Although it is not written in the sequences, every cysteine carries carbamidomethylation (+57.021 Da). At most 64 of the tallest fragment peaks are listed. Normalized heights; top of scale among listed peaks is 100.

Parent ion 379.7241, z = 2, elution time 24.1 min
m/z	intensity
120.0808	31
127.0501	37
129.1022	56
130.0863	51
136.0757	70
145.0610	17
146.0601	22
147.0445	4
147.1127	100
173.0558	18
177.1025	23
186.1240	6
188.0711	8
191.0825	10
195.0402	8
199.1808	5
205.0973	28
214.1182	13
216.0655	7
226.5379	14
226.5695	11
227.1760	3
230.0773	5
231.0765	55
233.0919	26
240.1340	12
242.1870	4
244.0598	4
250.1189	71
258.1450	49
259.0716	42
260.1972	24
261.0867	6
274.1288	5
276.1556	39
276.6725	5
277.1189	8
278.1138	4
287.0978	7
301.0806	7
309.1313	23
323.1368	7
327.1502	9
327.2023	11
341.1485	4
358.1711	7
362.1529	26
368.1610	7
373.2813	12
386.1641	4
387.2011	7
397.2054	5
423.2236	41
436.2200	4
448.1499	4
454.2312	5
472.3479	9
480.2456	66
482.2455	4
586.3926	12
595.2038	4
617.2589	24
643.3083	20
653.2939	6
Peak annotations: 129.1022 (y1-H2O); 130.0863 (y1-NH3); 145.0610 (a2); 147.1127 (y1); 173.0558 (b2); 242.1870 (y2-H2O); 260.1972 (y2); 287.0978 (b3); 327.2023 (NVI internal); 358.1711 (a4); 373.2813 (y3); 386.1641 (b4); 472.3479 (y4); 586.3926 (y5)
Candidate: GDNVIIK [good, 95%]
PTMs: none
Elemental formula: C33H59N9O11
Calculated mass: 757.4334 Da
Precursor mass error: +0.3 ppm
Intensity explained: 27%
Bonds covered: 5 of 6
Peptide ends: one end was not made by the enzyme
Residues the ladder does not order: G1-D2

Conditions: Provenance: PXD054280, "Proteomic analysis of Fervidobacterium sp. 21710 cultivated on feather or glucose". Conditions of this sample: organism: Fervidobacterium sp; strain: DSM 21710; genome: CP126500. Proteins were proteolysed with trypsin. Acquisition instrument: Orbitrap Exploris 480.